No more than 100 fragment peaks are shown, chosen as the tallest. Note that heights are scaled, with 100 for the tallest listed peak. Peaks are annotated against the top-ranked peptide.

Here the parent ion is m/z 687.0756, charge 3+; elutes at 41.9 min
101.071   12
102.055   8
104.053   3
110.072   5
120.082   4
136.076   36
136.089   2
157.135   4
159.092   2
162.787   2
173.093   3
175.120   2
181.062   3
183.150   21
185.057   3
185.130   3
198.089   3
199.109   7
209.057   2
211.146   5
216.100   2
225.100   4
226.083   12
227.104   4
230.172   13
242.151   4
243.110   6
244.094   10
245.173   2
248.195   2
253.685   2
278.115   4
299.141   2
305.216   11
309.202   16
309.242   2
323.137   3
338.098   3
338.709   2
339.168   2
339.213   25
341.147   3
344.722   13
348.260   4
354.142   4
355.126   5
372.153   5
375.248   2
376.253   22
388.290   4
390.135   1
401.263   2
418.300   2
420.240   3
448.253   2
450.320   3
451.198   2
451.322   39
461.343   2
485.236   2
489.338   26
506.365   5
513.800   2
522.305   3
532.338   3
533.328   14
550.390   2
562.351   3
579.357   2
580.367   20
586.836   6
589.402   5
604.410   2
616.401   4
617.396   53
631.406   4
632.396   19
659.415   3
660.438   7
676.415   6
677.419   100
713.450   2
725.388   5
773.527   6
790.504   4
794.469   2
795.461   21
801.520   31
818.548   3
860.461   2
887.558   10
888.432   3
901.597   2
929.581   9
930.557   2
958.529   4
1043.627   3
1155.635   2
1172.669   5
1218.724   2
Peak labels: {"immonium Q": 101.07, "immonium E": 102.06, "int. AL-CO": 157.14, "int. PI-CO": 183.15, "int. AL": 185.13, "int. EP-CO": 199.11, "int. PI": 211.15, "int. NE-CO": 216.10, "int. NE-H2O": 226.08, "int. EP": 227.10, "int. LQ": 242.15, "int. QN": 243.11, "int. NE": 244.09, "cleaved tag": 305.22, "int. NEP-H2O": 323.14, "y3^2+": 339.21, "int. NEP": 341.15, "a1": 348.26, "int. QNE-H2O": 354.14, "int. QNE": 372.15, "b1": 376.25, "y1": 451.32, "a2": 461.34, "int. LQNE": 485.24, "b2": 489.34, "y2-H2O": 562.35, "y2": 580.37, "a3": 589.40, "b3": 617.40, "y3-H2O": 659.42, "y3": 677.42, "a5": 773.53, "y4": 790.50, "b5": 801.52, "y5": 887.56, "b6": 929.58, "b7": 1043.63, "b8-NH3": 1155.64, "b8": 1172.67}
Sequence: (tmtpro)-ALQALQNEPIPEK(tmtpro) [0.99]
PTMs: a TMTpro tag on the N-terminus and a TMTpro tag on K13
Formula: C80[13C]14H157N19[15N]4O27
Precursor error: +3.8 ppm
Cleavages seen: 11 of 12
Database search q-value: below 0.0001
Species: Mus musculus
Stretches of unproven order: A4-L5

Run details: Species: Mus musculus. The protein sample was treated with trypsin for digestion. Measurements were performed with Orbitrap Fusion Lumos as the instrument.